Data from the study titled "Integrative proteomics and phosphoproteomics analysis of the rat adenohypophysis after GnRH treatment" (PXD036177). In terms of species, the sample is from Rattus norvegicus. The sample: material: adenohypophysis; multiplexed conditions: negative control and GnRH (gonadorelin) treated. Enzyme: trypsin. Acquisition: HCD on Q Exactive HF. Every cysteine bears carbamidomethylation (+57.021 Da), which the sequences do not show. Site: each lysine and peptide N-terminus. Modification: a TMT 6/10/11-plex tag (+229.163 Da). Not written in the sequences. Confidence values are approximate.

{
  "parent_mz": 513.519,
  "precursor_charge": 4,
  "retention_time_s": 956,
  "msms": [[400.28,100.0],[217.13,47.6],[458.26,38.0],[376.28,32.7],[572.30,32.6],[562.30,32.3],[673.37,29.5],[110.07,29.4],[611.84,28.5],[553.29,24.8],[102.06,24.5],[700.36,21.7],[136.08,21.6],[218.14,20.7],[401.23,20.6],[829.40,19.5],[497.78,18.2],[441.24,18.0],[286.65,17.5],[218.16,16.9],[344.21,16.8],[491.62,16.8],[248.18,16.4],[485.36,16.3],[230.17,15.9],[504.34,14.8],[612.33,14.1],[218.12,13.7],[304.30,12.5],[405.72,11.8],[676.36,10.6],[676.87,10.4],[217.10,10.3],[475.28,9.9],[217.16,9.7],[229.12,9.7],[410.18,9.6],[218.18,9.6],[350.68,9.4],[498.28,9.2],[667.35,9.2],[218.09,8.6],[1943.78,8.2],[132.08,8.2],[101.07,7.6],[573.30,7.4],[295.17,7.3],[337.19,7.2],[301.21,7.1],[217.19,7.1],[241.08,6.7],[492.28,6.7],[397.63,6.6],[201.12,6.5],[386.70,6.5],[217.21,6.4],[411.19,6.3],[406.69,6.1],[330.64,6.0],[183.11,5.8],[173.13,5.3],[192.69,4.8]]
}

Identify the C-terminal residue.
Lysine, symbol K.

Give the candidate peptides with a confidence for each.
NGGNQEVEIAHCHK (99%)

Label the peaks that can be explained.
376.28,y1
673.37,y3
337.19,y3(2+)
405.72,y4(2+)
441.24,y5(2+)
497.78,y6(2+)
562.30,y7(2+)
611.84,y8(2+)
676.36,y9(2+)
344.21,b1
401.23,b2
458.26,b3
572.30,b4
700.36,b5
829.40,b6
553.29,y7-H2O(2+)
667.35,y9-H2O(2+)
101.07,imm Q
102.06,imm E
110.07,imm H
230.17,tag ion

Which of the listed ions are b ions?
b1, b2, b3, b4, b5 and b6.